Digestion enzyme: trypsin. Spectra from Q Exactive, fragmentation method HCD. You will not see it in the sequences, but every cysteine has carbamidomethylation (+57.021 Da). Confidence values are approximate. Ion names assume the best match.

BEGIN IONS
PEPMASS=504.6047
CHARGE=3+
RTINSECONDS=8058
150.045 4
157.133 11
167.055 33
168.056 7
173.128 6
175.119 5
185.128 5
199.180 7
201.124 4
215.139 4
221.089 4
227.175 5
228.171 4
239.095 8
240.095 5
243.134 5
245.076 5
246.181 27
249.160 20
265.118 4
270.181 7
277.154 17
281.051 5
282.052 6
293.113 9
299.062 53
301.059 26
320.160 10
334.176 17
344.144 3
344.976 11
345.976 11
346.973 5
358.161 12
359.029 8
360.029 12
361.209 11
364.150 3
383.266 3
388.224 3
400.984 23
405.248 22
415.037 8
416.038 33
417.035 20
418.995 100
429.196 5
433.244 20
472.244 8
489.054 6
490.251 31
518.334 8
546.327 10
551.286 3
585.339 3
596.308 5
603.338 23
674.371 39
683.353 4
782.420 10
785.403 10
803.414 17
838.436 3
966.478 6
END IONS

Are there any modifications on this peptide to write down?
No, nothing to report.

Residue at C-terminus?
That is lysine (K).

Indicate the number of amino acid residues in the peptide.
Length: 13 residues.

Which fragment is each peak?
246.181 → y2
361.209 → y3
490.251 → y4
603.338 → y5
674.371 → y6
803.414 → y7
966.478 → y8
277.154 → b2
334.176 → b3
433.244 → b4
546.327 → b5
838.436 → b7
228.171 → y2-H2O
472.244 → y4-H2O
785.403 → y7-H2O
249.160 → a2
405.248 → a4
518.334 → a5
270.181 → int. GVI
320.160 → int. YGV
344.144 → int. EDV
358.161 → int. IED
364.150 → int. YEA
429.196 → int. AIED

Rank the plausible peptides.
LYGVIYEAIEDVK (near certain)

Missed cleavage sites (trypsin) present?
No site was missed.